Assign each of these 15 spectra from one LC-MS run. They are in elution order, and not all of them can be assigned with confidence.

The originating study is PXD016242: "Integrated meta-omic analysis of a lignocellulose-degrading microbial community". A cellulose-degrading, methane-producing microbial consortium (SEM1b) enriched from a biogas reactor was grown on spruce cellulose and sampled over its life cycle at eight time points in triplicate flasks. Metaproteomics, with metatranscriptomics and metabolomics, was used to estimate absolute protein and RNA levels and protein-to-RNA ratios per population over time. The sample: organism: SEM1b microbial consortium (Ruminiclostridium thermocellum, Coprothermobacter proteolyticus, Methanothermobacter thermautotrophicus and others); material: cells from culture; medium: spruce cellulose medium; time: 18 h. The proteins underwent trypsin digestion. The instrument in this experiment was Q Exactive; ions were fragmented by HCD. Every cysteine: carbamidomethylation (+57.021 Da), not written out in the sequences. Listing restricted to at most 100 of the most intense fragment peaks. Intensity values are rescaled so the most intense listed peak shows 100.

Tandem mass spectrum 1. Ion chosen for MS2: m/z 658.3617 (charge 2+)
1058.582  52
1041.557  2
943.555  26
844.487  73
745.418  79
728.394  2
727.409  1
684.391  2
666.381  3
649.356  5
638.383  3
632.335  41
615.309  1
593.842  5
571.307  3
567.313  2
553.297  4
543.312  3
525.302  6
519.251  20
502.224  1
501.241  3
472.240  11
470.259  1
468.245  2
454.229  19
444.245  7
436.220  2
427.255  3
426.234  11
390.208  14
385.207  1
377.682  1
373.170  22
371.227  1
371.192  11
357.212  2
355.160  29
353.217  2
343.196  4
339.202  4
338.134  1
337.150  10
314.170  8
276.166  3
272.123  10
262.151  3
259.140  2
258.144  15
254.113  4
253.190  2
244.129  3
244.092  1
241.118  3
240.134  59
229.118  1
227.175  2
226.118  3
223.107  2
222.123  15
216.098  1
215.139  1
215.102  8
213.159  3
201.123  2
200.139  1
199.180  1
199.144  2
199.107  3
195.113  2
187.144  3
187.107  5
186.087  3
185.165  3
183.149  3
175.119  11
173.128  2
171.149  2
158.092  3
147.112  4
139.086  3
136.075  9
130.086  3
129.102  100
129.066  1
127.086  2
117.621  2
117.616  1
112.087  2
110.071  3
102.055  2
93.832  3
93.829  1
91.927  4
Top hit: ELEAKILGAEDK
P(correct): 30%
Also possible: nothing close
Measured neutral mass: 1314.709 Da
Ion assignments: 102.055 [a1], 129.102 [y1-H2O], 130.086 [y1-NH3], 147.112 [y1], 215.139 [a2], 244.129 [y2-H2O], 373.170 [y3-H2O], 501.241 [y5-H2O], 502.224 [y5-NH3], 519.251 [y5], 553.297 [b5-H2O], 571.307 [b5], 593.842 [y11^2+], 615.309 [y6-NH3], 632.335 [y6], 649.356 [precursor-H2O^2+], 666.381 [b6-H2O], 684.391 [b6], 727.409 [y7-H2O], 728.394 [y7-NH3], 745.418 [y7]

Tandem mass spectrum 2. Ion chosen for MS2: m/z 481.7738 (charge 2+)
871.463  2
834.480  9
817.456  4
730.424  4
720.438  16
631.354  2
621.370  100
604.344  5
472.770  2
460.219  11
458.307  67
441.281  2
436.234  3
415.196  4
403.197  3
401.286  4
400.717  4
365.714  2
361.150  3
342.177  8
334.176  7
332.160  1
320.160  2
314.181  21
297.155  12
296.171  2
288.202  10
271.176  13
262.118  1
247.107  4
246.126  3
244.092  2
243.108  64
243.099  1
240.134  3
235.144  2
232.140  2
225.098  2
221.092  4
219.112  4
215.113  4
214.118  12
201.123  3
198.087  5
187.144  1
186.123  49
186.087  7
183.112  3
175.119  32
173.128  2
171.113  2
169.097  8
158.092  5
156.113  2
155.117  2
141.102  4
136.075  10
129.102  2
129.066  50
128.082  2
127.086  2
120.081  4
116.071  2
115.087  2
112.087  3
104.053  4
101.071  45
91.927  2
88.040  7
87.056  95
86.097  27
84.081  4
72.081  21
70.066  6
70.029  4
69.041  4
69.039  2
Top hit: unknown
Measured neutral mass: 961.533 Da

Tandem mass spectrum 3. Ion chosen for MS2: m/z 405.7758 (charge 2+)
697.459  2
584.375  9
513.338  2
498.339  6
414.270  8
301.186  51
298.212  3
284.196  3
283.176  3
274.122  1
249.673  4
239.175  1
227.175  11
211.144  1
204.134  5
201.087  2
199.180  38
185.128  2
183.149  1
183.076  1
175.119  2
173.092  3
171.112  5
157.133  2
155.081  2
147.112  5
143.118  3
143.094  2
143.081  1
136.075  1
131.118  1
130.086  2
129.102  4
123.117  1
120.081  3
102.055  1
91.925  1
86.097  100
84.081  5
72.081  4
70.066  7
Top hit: LGLLGLPK
P(correct): 50%
Also possible: LGLLLGPK (10%)
These differ by one swap of neighbours.
Measured neutral mass: 809.537 Da
Ion assignments for the leading candidate: 70.066 [immonium P], 84.081 [immonium K-NH3], 86.097 [immonium L/I], 129.102 [y1-H2O], 130.086 [y1-NH3], 143.118 [a2], 147.112 [y1], 171.112 [b2], 183.149 [internal LP-CO], 199.180 [internal LL-CO], 211.144 [internal LP], 227.175 [internal LL], 284.196 [b3], 414.270 [y4], 697.459 [y7]

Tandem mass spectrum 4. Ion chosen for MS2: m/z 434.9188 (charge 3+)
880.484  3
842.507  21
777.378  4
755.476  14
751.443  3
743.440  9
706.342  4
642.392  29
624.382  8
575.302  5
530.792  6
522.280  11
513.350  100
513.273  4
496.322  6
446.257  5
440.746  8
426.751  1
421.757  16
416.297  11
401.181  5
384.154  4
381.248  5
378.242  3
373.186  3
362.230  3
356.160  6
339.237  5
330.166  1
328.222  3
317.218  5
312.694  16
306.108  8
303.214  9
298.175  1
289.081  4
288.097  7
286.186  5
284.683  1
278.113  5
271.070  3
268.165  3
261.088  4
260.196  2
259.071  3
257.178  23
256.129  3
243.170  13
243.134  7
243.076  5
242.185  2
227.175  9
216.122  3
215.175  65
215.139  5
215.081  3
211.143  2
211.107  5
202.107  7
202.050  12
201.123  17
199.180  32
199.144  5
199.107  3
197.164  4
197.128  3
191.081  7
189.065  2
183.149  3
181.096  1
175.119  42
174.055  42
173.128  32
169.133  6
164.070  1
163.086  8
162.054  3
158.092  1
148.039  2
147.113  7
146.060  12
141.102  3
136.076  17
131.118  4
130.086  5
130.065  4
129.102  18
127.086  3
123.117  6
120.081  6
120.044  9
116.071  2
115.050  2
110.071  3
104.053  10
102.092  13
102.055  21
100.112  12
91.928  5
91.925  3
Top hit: unknown
Measured neutral mass: 1301.735 Da
Part of the spectrum fits: LITPVAMEEGLK (3+), giving 147.113 [y1], 227.175 [b2], 260.196 [y2], 317.218 [y3], 328.222 [b3], 446.257 [y4], 575.302 [y5], 706.342 [y6], 777.378 [y7]

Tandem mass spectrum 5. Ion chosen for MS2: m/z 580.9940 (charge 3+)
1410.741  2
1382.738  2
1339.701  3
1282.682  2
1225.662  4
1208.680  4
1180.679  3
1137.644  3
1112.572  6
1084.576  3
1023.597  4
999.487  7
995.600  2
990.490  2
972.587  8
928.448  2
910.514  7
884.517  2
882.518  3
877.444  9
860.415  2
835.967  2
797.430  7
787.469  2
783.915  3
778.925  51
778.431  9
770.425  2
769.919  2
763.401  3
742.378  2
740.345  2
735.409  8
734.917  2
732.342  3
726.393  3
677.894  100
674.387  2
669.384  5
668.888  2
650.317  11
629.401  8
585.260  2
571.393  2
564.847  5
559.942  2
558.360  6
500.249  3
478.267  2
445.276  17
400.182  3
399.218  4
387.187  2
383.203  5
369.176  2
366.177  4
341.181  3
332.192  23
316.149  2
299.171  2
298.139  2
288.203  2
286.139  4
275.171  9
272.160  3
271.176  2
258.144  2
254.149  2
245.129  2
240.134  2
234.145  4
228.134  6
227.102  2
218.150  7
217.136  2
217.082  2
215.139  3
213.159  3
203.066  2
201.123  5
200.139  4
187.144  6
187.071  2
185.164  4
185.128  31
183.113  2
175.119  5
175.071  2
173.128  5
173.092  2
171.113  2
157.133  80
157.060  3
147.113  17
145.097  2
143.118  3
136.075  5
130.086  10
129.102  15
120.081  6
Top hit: unknown
Measured neutral mass: 1739.960 Da
Part of the spectrum fits: ALSNPERPFVAILGGAK (3+), giving 147.113 [y1], 185.128 [b2], 218.150 [y2], 272.160 [b3], 275.171 [y3], 332.192 [y4], 445.276 [y5], 558.360 [y6], 629.401 [y7], 972.587 [y10]

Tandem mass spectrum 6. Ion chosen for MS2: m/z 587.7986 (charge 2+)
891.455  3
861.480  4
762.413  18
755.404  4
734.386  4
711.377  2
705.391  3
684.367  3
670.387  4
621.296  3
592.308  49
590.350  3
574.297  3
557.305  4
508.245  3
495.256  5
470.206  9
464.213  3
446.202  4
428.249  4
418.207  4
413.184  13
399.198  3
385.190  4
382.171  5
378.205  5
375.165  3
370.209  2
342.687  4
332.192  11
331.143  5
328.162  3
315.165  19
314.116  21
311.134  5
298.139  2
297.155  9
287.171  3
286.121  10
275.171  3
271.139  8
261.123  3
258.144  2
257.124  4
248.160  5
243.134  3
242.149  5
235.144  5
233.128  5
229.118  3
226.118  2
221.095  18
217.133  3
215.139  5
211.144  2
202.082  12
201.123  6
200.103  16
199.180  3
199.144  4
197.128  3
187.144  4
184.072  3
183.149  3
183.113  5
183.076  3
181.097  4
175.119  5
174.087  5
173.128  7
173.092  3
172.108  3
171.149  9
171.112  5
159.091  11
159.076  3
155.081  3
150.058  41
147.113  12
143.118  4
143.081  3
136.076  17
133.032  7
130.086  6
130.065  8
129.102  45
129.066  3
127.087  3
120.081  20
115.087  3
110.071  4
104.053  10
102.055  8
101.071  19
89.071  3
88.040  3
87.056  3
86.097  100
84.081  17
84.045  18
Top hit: no reliable match
Measured neutral mass: 1173.583 Da

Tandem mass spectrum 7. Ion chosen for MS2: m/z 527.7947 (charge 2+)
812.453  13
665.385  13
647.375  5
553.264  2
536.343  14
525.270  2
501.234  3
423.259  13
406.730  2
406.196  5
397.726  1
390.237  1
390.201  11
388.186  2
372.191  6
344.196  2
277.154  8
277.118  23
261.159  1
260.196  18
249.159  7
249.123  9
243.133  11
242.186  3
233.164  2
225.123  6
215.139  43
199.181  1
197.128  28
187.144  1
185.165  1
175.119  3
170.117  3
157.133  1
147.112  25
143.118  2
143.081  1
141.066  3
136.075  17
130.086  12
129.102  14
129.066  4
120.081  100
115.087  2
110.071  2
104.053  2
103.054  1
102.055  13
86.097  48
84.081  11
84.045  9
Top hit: ELFELYLK
P(correct): 90%
Also possible: nothing close
Elemental formula: C52H79N9O14 | Explained intensity: 89% | Protein: Metal-dependent phosphohydrolase HD sub domain-containing protein (Cthe_2141, A3DHB6) | Protein's organism: Acetivibrio thermocellus | Measured neutral mass: 1053.575 Da
Ion assignments: 84.045 [immonium E-H2O], 84.081 [immonium K-NH3], 86.097 [immonium L/I], 102.055 [a1], 120.081 [immonium F], 129.102 [y1-H2O], 130.086 [y1-NH3], 136.075 [immonium Y], 147.112 [y1], 215.139 [a2], 225.123 [b2-H2O], 233.164 [internal LF-CO], 242.186 [y2-H2O], 243.133 [b2], 249.123 [internal FE-CO], 249.159 [internal LY-CO], 260.196 [y2], 261.159 [internal LF], 277.118 [internal FE], 277.154 [internal LY], 372.191 [b3-H2O], 388.186 [internal ELY-H2O], 390.201 [b3], 390.237 [internal LYL], 397.726 [y6-H2O^2+], 406.196 [internal ELY], 406.730 [y6^2+], 423.259 [y3], 501.234 [b4-H2O], 536.343 [y4], 553.264 [internal FELY], 647.375 [y5-H2O], 665.385 [y5], 812.453 [y6]

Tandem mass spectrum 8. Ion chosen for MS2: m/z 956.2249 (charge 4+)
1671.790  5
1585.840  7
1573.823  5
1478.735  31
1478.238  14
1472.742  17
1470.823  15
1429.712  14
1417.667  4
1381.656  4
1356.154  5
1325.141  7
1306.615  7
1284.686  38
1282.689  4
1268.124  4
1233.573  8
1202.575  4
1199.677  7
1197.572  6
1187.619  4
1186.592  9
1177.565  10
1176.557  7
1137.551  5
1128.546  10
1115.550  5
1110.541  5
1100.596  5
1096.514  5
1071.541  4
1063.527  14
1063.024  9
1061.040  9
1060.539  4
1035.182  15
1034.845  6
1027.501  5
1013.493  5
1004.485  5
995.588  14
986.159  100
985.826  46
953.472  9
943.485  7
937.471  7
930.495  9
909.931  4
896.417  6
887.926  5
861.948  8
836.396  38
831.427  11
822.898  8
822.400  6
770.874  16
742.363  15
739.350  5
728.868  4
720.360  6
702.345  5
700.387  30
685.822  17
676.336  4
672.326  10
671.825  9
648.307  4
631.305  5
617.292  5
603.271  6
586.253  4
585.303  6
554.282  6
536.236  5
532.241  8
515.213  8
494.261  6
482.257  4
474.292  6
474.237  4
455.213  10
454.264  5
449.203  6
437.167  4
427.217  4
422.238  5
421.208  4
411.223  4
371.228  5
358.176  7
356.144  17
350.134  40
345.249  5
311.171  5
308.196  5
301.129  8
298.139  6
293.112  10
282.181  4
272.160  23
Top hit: no peptide assigned
Measured neutral mass: 3820.870 Da

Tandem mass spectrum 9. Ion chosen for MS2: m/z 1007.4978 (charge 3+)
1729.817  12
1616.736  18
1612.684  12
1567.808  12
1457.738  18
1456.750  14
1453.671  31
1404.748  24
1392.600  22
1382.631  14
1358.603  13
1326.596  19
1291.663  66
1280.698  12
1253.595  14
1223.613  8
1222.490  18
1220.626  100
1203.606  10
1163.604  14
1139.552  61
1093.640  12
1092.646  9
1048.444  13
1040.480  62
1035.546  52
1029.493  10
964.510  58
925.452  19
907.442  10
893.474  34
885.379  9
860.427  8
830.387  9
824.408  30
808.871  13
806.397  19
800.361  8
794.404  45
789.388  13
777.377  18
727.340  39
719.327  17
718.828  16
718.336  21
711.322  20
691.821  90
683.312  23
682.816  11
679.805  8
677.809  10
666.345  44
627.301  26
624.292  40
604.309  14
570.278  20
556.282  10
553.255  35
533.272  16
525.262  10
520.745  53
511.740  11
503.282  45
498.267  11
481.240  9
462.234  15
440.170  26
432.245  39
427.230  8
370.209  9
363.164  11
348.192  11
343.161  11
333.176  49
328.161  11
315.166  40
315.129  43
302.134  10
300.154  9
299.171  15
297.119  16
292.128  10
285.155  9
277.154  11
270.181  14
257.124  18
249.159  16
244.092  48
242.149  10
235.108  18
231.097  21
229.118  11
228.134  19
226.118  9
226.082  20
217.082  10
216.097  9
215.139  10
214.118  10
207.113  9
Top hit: none found
Measured neutral mass: 3019.472 Da

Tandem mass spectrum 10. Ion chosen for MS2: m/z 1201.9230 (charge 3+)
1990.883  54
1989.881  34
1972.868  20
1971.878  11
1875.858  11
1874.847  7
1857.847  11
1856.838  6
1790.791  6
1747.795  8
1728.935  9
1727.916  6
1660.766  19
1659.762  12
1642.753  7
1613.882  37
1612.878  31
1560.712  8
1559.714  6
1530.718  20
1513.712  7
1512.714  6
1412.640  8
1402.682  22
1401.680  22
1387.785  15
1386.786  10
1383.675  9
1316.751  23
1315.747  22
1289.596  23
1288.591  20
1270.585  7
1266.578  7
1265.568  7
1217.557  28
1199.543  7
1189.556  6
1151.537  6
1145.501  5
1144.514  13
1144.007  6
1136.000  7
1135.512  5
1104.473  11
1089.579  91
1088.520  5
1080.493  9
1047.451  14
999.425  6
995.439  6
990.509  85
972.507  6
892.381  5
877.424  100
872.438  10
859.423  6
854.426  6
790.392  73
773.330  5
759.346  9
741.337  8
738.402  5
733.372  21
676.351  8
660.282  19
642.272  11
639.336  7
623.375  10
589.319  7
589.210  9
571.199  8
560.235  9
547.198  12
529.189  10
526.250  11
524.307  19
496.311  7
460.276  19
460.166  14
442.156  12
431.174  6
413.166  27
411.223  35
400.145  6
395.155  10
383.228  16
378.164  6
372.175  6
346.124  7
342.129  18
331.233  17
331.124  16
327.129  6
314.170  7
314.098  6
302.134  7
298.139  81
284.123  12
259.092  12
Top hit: none found
Measured neutral mass: 3602.747 Da

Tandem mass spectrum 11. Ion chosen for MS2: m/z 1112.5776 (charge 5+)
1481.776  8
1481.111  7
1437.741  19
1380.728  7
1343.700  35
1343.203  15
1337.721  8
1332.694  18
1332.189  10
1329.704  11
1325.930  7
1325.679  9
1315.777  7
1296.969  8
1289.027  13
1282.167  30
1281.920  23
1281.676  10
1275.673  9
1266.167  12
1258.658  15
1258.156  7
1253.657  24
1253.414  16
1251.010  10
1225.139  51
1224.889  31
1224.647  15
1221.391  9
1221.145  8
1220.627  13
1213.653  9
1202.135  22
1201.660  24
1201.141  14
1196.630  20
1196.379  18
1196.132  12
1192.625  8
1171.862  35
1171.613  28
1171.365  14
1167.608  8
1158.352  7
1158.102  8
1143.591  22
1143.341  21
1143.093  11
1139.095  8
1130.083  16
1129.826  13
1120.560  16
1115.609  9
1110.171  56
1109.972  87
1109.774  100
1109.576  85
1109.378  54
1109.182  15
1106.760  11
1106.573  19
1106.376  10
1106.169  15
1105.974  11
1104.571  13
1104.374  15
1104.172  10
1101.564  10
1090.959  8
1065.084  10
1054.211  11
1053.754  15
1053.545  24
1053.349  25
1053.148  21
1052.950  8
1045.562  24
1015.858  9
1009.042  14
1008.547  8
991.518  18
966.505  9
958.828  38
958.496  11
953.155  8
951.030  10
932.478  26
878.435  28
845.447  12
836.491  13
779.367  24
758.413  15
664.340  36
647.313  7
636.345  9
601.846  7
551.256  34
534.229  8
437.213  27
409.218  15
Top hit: no peptide assigned
Measured neutral mass: 5557.852 Da

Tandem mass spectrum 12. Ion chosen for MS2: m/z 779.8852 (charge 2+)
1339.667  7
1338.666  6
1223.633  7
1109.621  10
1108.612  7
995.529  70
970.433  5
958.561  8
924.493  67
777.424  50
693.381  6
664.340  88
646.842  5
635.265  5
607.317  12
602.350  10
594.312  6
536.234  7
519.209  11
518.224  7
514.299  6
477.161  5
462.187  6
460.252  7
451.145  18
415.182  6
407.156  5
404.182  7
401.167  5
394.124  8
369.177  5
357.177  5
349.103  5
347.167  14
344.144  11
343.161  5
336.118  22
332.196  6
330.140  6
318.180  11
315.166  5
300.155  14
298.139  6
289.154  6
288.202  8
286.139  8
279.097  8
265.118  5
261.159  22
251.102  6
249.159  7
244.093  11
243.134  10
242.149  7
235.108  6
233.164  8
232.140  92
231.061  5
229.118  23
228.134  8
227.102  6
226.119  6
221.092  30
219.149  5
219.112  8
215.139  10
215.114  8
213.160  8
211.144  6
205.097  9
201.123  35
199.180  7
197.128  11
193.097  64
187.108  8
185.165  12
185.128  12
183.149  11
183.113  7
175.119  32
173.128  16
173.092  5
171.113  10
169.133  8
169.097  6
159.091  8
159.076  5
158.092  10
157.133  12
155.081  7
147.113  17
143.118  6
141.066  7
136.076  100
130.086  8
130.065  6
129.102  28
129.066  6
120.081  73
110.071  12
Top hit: no peptide assigned
Measured neutral mass: 1557.756 Da

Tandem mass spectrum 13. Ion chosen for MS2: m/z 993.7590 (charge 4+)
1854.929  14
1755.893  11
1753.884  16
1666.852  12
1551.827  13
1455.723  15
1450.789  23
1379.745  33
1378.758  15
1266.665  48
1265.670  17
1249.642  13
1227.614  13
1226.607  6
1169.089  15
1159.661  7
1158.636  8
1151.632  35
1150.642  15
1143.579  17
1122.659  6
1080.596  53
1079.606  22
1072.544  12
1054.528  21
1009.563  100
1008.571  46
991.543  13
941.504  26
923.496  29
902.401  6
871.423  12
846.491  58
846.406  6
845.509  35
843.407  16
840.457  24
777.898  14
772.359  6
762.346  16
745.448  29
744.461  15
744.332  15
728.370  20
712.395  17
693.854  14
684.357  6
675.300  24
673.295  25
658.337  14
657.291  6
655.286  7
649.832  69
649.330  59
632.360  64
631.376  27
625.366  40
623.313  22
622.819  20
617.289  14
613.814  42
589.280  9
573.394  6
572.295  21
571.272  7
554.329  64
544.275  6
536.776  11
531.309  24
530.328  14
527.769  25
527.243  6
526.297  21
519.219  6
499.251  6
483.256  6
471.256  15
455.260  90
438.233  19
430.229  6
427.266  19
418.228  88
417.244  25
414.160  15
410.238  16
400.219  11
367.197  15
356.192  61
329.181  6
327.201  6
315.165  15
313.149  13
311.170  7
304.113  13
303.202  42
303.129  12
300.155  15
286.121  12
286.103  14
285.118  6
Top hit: unidentified
Measured neutral mass: 3971.007 Da

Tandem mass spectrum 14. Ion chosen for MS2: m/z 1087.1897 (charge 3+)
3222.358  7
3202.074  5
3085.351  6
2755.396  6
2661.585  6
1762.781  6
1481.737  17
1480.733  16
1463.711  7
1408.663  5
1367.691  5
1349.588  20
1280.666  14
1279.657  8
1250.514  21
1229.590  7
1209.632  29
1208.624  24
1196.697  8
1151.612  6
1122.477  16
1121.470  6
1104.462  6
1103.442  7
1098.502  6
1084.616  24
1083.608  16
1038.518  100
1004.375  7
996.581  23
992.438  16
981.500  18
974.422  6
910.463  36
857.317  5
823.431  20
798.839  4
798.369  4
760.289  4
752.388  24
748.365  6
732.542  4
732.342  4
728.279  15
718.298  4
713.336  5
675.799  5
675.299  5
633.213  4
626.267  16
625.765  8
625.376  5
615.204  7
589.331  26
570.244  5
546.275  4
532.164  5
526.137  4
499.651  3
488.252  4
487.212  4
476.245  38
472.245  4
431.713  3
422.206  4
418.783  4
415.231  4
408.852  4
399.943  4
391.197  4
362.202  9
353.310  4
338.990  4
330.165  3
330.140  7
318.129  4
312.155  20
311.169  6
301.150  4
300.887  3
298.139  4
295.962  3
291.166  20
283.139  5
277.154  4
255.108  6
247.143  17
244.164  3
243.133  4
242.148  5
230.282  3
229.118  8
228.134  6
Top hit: no reliable match
Measured neutral mass: 3258.547 Da

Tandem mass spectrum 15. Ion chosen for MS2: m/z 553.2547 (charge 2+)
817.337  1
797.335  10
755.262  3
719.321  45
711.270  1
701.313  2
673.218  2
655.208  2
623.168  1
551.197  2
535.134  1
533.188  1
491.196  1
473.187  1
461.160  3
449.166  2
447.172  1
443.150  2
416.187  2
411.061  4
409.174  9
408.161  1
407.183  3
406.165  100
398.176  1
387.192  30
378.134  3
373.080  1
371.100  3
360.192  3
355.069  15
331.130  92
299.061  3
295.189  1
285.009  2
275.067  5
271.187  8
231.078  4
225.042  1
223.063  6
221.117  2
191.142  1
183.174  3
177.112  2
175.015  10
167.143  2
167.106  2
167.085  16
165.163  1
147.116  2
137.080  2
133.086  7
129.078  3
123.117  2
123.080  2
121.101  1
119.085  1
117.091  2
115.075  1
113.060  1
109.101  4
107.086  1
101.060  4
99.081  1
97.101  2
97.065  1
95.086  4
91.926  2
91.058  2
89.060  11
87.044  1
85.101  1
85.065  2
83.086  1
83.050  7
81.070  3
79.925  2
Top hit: no peptide assigned
Measured neutral mass: 1104.495 Da